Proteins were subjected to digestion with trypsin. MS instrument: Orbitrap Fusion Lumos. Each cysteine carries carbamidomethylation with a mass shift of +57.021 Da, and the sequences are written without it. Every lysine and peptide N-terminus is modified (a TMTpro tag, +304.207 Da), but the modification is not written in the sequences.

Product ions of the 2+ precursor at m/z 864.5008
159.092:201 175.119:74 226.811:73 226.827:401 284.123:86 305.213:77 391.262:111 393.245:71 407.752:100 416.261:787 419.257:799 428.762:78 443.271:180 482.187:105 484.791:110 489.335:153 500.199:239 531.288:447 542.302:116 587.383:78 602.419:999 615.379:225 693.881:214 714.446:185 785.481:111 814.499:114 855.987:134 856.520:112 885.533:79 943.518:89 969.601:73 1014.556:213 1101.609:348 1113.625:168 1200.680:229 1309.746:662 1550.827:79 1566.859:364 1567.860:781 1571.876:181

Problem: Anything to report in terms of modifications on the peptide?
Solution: Nope.

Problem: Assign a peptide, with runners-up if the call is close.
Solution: NPVVAALLDDGLAR
Probability: 99%

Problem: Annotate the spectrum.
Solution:
y1+ +R: 175.12
y4+ +GLA: 416.26
y5+ +D: 531.29
y9+: 943.52
y10+ +A: 1014.56
y11+ +V: 1113.63
y13+ +PV: 1309.75
b1+ +N: 419.26
b3+ +PV: 615.38
b4+ +V: 714.45
b5+ +A: 785.48
b6+ +A: 856.52
b7+ +L: 969.60
a1+: 391.26
a3+: 587.38
parent-NH3++: 855.99
intact tag: 305.21

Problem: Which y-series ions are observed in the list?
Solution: y1, y4, y5, y9, y10, y11 and y13.

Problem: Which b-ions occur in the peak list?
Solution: b1, b3, b4, b5, b6 and b7.